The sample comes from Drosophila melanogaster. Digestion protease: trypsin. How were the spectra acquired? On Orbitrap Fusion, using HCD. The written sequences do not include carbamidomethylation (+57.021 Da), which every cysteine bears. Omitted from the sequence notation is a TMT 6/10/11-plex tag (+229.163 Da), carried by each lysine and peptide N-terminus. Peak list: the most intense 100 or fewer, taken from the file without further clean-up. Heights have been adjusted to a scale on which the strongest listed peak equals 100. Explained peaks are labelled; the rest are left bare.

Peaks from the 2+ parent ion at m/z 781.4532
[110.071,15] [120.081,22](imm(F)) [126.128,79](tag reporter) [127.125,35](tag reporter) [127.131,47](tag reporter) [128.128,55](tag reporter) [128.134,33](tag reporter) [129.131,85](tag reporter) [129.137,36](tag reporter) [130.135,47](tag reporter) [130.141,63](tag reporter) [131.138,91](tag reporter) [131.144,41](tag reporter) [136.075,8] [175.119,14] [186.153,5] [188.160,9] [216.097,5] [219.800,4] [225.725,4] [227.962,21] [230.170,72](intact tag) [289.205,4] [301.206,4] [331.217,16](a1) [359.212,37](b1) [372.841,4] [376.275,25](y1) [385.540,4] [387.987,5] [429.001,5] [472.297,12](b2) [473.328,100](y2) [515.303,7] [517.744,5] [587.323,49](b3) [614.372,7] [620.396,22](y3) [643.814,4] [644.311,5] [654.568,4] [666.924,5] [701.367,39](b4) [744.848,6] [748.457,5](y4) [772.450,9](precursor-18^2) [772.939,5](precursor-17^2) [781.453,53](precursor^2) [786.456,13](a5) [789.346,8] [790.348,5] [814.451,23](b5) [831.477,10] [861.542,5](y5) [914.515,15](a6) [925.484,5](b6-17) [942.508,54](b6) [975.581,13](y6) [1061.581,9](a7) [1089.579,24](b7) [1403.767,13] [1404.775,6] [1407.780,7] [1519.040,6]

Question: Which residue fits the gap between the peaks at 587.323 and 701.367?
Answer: For a gap of 114.044, the match is asparagine (N), with residue mass 114.043.

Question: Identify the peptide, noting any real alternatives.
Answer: EIDNLQFPK
Match probability: 0.99

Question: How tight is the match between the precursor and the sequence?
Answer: m/z (calc) = 781.4531; error = +0.1 ppm.